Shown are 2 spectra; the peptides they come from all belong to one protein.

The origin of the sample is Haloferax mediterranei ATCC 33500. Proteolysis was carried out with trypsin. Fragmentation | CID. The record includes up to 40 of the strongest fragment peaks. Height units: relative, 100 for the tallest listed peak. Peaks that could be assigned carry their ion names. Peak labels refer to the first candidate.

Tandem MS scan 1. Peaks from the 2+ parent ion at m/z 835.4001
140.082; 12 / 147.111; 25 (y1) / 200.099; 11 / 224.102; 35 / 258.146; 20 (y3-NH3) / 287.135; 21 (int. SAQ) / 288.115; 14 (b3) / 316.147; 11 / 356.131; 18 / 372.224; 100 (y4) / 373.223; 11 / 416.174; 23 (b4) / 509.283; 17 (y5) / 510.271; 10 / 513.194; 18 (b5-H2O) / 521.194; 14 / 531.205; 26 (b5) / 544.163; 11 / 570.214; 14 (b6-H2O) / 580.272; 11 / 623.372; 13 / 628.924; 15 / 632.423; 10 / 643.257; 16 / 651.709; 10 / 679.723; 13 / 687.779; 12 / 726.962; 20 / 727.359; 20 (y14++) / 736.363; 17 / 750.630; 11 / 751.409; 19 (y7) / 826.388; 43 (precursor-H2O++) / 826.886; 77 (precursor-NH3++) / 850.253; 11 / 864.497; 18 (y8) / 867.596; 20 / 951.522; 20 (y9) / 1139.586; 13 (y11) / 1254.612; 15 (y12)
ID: ESAQDGMSIELHPGAK (99%)

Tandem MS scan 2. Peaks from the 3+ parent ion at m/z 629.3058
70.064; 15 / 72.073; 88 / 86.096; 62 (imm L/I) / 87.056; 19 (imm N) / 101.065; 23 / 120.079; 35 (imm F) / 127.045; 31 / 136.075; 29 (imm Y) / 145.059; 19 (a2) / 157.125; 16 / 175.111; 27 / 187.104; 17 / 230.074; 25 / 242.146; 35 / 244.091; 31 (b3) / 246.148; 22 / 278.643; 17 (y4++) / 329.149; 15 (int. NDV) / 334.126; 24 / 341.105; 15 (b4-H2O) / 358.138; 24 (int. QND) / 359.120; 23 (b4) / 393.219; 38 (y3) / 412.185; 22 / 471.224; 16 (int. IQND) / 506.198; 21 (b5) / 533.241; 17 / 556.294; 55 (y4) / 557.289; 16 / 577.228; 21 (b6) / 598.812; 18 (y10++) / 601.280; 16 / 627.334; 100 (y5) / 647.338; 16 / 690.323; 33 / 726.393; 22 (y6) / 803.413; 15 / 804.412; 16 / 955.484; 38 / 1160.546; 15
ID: GDADFALIQNDVAYFAR (99%)

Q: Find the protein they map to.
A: C4-dicarboxylate ABC transporter substrate-binding protein (imp, I3R8S8).

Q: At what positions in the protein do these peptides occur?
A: GDADFALIQNDVAYFAR (106-122), ESAQDGMSIELHPGAK (317-332).

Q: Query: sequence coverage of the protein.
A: 33 of 336 residues covered (10%).